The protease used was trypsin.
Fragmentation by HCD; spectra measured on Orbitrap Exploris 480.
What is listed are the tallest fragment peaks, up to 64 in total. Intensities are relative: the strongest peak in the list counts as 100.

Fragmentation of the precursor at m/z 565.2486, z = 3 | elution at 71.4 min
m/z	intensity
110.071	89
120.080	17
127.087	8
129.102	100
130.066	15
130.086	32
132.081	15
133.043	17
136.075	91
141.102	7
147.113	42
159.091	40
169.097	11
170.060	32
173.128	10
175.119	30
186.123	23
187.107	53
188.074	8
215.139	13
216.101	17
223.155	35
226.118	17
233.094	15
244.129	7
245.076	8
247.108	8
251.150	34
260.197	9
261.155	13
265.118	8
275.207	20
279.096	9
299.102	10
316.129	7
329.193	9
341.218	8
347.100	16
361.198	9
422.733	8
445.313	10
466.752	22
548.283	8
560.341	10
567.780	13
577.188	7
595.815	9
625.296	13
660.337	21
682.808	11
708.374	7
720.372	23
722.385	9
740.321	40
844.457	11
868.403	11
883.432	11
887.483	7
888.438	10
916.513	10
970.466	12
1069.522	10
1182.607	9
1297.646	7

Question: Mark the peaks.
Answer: y1 = 175.119; y4 = 548.283; y7^2+ = 466.752; y9^2+ = 567.780; y10^2+ = 625.296; y11^2+ = 682.808; y12^2+ = 740.321; a2 = 187.107

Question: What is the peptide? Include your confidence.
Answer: DVDDDSDERVLMER
ID confidence: 99%
Other possibilities: none
Looks chimeric with: WEYDESYC(cam)DAVKK [z=3] - y1 = 147.113; y2 = 275.207; b2 = 316.129; y4 = 445.313; y5 = 560.341; y6 = 720.372; y7 = 883.432; y8 = 970.466